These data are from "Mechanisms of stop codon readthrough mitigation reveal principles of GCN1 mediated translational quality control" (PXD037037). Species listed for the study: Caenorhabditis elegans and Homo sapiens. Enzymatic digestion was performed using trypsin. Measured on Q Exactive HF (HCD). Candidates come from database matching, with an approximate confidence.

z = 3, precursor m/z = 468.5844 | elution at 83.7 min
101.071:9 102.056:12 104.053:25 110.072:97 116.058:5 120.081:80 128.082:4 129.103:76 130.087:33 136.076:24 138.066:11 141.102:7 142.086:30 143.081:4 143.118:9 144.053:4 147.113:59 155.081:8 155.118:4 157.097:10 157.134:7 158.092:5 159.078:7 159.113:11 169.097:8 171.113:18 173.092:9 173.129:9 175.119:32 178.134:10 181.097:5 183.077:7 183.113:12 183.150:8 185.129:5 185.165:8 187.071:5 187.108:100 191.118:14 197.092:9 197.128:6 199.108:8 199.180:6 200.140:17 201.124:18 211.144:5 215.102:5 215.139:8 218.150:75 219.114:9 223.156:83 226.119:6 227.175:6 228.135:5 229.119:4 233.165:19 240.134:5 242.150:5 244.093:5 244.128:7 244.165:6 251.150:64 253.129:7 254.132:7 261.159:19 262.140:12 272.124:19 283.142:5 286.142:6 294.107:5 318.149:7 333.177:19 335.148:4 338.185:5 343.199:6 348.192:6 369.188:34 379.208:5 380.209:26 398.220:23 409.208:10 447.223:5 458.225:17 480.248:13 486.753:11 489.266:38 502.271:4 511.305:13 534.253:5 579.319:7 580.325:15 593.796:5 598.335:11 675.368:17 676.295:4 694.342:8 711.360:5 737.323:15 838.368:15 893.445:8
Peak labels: 104.053 imm M, 110.072 imm H, 120.081 imm F, 129.103 y1-H2O, 130.087 y1-NH3, 147.113 y1, 157.097 int(GV), 159.078 int(DA-CO), 187.071 int(DA), 187.108 int(VD-CO), 200.140 y2-H2O, 201.124 y2-NH3, 215.102 int(VD), 218.150 y2, 223.156 a2, 233.165 int(IF-CO), 244.128 int(K(cm)G), 251.150 b2, 261.159 int(IF), 272.124 int(GVD), 286.142 int(VDA), 318.149 int(MK(cm)), 333.177 y3, 338.185 y6^2+, 343.199 int(K(cm)GV), 348.192 int(FLS), 380.209 b3-H2O, 398.220 b3, 447.223 y8^2+, 458.225 int(K(cm)GVD), 486.753 b8^2+, 489.266 y5, 511.305 b4, 580.325 b5-H2O, 593.796 b10^2+, 598.335 b5, 675.368 y6, 711.360 b6-H2O, 893.445 y8
Possible peptides:
- HIFLSMK(cm)GVDAK	fair
Precursor neutral mass: 1402.731 Da